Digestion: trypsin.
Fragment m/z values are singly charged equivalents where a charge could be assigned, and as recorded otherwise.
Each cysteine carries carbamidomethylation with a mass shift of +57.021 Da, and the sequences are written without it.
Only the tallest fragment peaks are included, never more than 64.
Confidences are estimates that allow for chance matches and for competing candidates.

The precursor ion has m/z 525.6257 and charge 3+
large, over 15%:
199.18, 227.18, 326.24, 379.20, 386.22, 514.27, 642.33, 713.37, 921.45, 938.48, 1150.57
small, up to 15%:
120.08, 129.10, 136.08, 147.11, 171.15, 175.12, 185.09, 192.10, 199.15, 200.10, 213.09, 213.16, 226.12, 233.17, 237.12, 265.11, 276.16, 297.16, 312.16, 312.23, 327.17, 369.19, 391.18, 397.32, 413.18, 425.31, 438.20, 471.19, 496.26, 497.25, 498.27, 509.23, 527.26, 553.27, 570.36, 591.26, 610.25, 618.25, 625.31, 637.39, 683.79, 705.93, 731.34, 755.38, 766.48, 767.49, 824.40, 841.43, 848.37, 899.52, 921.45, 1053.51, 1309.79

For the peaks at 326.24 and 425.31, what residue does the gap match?
Gap 99.07: valine (V), residue mass 99.07.

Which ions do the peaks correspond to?
938.48  y8+
713.37  y6+
1150.57  y10+
199.18  a2+
386.22  y3+
227.18  b2+
642.33  y5+
326.24  b3+
514.27  y4+
226.12  PQ internal
213.09  PD internal
425.31  b4+
841.43  y7+
625.31  y11++
438.20  PDPQ internal
171.15  VV-CO internal
199.15  VV internal
185.09  PD-CO internal
175.12  y1+
824.40  y7-NH3+
509.23  PDPQA internal
527.26  y9++
297.16  PQA internal
637.39  b6+
369.19  y3-NH3+
497.25  y4-NH3+
397.32  a4+
312.16  VPD internal
921.45  y8-NH3+
1053.51  y9+
496.26  y4-H2O+
312.23  IVV internal
200.10  QA internal
553.27  PQAQQ internal
213.16  IV internal

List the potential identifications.
LIVVPDPQAQQPNR - 0.99

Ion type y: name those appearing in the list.
y1, y3, y4, y5, y6, y7, y8, y9, y10 and y11.

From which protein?
non-specific serine/threonine protein kinase (LOC118262253, A0A9R0DU80, Spodoptera frugiperda), residues 409 to 422; the same sequence is also encoded elsewhere (other genes: 2).

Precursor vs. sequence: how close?
Error -1.5 ppm vs. calculated m/z 525.6265.

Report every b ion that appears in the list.
b2, b3, b4 and b6.